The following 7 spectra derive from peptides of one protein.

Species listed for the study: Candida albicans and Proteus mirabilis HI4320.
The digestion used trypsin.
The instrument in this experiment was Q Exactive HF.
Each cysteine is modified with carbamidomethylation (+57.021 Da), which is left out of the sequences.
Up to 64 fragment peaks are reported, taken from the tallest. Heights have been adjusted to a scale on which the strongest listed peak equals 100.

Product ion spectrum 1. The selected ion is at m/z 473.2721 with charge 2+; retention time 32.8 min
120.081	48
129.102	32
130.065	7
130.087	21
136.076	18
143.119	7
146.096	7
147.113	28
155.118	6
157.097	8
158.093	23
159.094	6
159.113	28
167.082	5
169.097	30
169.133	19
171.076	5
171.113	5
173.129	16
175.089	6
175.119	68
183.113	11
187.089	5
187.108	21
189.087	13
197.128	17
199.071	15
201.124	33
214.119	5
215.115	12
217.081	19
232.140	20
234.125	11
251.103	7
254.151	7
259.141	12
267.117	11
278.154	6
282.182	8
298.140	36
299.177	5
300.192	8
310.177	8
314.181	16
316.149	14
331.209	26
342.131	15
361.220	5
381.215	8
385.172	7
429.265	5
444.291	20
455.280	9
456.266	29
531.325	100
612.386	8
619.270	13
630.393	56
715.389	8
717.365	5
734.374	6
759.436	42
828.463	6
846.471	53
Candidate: VSEVSIVGR
Confidence in the match: 99%
Identified fragments: y1 +R at 175.119 | y2 +G at 232.140 | y3 +V at 331.209 | y4 +I at 444.291 | y5 +S at 531.325 | y6 +V at 630.393 | y7 +E at 759.436 | y8 +S at 846.471 | b2 +VS at 187.108 | b3 +E at 316.149 | y1-NH3 at 158.093 | y2-NH3 at 215.115 | y3-NH3 at 314.181 | y6-H2O at 612.386 | y8-H2O at 828.463 | b2-H2O at 169.097 | b3-H2O at 298.140 | a2 at 159.113 | internal-VG-CO at 129.102 | internal-VG at 157.097 | internal-SI-CO at 173.129 | internal-SI-H2O at 183.113 | internal-SE-CO at 189.087 | internal-SE-H2O at 199.071 | internal-SI at 201.124 | internal-SE at 217.081 | internal-VSI-H2O at 282.182 | internal-VSI at 300.192 | y1-NH3 13C at 159.094

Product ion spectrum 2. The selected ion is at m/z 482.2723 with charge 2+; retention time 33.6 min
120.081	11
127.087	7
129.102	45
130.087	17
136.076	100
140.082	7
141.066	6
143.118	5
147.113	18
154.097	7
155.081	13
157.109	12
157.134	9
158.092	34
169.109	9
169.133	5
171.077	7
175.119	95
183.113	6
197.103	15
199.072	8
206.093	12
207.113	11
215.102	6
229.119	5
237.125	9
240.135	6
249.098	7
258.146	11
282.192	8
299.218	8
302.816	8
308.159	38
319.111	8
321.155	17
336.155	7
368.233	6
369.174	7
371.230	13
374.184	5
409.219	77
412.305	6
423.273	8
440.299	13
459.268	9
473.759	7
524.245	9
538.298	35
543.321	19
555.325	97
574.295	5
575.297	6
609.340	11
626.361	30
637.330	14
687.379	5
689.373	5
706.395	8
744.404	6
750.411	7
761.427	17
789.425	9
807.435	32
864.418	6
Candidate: RGILDAYR
Confidence in the match: 99%
Identified fragments: y1 +R at 175.119 | y3 +AY at 409.219 | y4 +D at 524.245 | y5 +L at 637.330 | y6 +I at 750.411 | y7 +G at 807.435 | b4 at 440.299 | b5 +D at 555.325 | b6 +A at 626.361 | b7 +Y at 789.425 | y1-H2O at 157.109 | y1-NH3 at 158.092 | y2-NH3 at 321.155 | b2-NH3 at 197.103 | b4-NH3 at 423.273 | b5-NH3 at 538.298 | b6-NH3 at 609.340 | a3 at 299.218 | a4 at 412.305 | a7 at 761.427 | precursor-NH3^2+ at 473.759 | internal-LD at 229.119 | Y immonium at 136.076

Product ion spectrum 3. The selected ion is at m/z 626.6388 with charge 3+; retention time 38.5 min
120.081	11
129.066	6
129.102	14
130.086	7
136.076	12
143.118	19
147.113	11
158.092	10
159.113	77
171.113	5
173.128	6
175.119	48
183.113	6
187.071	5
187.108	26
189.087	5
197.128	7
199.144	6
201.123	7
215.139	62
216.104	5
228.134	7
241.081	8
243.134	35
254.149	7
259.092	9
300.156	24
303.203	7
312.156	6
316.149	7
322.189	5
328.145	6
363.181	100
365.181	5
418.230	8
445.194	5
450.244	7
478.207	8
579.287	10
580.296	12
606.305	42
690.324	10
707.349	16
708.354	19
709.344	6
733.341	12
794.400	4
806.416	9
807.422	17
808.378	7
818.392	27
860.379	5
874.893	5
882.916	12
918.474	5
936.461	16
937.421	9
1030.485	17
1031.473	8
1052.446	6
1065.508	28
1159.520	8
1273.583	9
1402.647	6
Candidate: IEGISGLRDESDKDGMR
Confidence in the match: 99%
Identified fragments: y1 +R at 175.119 | y3 +GM at 363.181 | y4 +D at 478.207 | y5 +K at 606.305 | y8 +ESD at 937.421 | y9 +D at 1052.446 | y13^2+ at 733.341 | y15^2+ +GI at 818.392 | y16^2+ +E at 882.916 | b2 +IE at 243.134 | b3 +G at 300.156 | b11^2+ at 579.287 | y1-NH3 at 158.092 | a2 at 215.139 | internal-GI-CO at 143.118 | internal-GI at 171.113 | internal-IS-CO at 173.128 | internal-IS-H2O at 183.113 | internal-EG at 187.071 | internal-IS at 201.123
Likely co-fragmented peptide: SVEEVQEQFR, 2+, precursor 625.80. Ions: b2 at 187.108 | b3 at 316.149 | y2 at 322.189 | b4 at 445.194 | y3 at 450.244 | y5 at 707.349 | y6 at 806.416

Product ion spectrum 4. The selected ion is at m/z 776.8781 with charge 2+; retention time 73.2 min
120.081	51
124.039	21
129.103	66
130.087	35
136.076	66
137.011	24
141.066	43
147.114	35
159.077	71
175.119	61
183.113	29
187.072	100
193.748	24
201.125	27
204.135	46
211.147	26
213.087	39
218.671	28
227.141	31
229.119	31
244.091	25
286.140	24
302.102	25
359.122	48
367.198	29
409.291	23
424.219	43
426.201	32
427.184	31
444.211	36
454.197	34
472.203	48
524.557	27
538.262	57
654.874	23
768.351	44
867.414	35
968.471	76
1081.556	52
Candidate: GEGDILTVTENGYGK
Confidence in the match: 99%
Identified fragments: y1 +K at 147.114 | y2 +G at 204.135 | y3 +Y at 367.198 | y4 +G at 424.219 | y5 +N at 538.262 | y7 +TE at 768.351 | y8 +V at 867.414 | y9 +T at 968.471 | y10 +L at 1081.556 | b2 +GE at 187.072 | b3 +G at 244.091 | b4 +D at 359.122 | b5 +I at 472.203 | y1-H2O at 129.103 | y1-NH3 at 130.087 | b5-H2O at 454.197 | a2 at 159.077 | a5 at 444.211 | internal-TV-H2O at 183.113 | internal-TV at 201.125 | internal-DI at 229.119 | internal-GDI at 286.140 | Y immonium at 136.076

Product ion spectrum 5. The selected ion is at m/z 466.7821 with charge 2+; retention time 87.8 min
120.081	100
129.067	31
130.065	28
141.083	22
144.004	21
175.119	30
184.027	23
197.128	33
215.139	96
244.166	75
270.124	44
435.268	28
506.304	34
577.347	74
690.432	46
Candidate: EIIAAFIR
Confidence in the match: 99%
Identified fragments: y1 +R at 175.119 | y3 +FI at 435.268 | y4 +A at 506.304 | y5 +A at 577.347 | y6 +I at 690.432 | a2 at 215.139 | F immonium at 120.081

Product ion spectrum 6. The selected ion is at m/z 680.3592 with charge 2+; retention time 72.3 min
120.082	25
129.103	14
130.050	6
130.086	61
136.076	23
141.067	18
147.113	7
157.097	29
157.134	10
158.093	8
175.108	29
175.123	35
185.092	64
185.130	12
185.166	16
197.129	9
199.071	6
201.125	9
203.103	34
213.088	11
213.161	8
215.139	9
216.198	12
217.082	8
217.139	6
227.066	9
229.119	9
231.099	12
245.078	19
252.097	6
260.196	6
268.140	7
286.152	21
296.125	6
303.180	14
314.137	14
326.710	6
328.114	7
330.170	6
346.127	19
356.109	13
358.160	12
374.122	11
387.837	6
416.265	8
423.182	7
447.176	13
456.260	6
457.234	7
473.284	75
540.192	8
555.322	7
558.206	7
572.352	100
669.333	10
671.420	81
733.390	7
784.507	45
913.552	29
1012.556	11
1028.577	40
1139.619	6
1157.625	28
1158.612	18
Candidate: TTEDELVVGLQR
Confidence in the match: 99%
Identified fragments: y2 +QR at 303.180 | y3 +L at 416.265 | y4 +G at 473.284 | y5 +V at 572.352 | y6 +V at 671.420 | y7 +L at 784.507 | y8 +E at 913.552 | y9 +D at 1028.577 | y10 +E at 1157.625 | b2 +TT at 203.103 | b4 +ED at 447.176 | y1-NH3 at 158.093 | y2-NH3 at 286.152 | y4-NH3 at 456.260 | y5-NH3 at 555.322 | y10-H2O at 1139.619 | b2-H2O at 185.092 | b3-H2O at 314.137 | b5-H2O at 558.206 | a2 at 175.108 | internal-VG-CO at 129.103 | internal-VG at 157.097 | internal-LV-CO at 185.166 | internal-TE-H2O at 213.088 | internal-LV at 213.161 | internal-ED-CO at 217.082 | internal-ED-H2O at 227.066 | internal-TE at 231.099 | internal-ED at 245.078 | internal-TED-H2O at 328.114 | internal-TED at 346.127 | internal-EDE-H2O at 356.109 | internal-DEL at 358.160 | internal-EDE at 374.122 | internal-DELV at 457.234

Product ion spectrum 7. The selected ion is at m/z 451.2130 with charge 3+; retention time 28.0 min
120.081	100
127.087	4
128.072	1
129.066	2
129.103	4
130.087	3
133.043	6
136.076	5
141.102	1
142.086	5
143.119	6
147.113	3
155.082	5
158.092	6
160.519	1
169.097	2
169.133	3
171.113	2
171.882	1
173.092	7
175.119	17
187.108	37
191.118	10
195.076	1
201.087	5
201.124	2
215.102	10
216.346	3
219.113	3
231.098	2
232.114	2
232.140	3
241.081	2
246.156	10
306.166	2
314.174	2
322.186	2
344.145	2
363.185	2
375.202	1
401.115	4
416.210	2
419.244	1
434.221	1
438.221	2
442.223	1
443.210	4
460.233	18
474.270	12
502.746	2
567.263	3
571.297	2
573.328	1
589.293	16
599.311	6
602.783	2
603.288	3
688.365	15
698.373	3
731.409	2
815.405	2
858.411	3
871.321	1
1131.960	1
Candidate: FAEECVRPMGR
Confidence in the match: 99%
Identified fragments: y1 +R at 175.119 | y2 +G at 232.140 | y3 +M at 363.185 | y4 +P at 460.233 | y7^2+ +CVR at 438.221 | y8^2+ +E at 502.746 | y9^2+ +E at 567.263 | y10^2+ +A at 602.783 | b2 +FA at 219.113 | y1-NH3 at 158.092 | y4-H2O at 442.223 | y4-NH3 at 443.210 | y5-NH3 at 599.311 | y6-NH3 at 698.373 | y7-NH3 at 858.411 | a2 at 191.118 | internal-AE-CO at 173.092 | internal-AE at 201.087 | internal-CVR at 416.210 | F immonium at 120.081 | C(cam) immonium at 133.043 | y10^2+ 13C at 603.288
Likely co-fragmented peptide: DVVDVEAR, 2+, precursor 451.73. Ions: b2 at 215.102 | y2 at 246.156 | b3 at 314.174 | y4 at 474.270 | y5 at 589.293 | y6 at 688.365

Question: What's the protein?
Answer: DNA gyrase subunit A (gyrA, B4EZ29, Proteus mirabilis).

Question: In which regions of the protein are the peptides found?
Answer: RGILDAYR (227-234), IEGISGLRDESDKDGMR (286-302), EIIAAFIR (349-356), FAEECVRPMGR (707-717), GEGDILTVTENGYGK (741-755), VSEVSIVGR (810-818), TTEDELVVGLQR (828-839).

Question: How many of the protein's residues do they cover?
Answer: Coverage = 80/877 residues = 9%.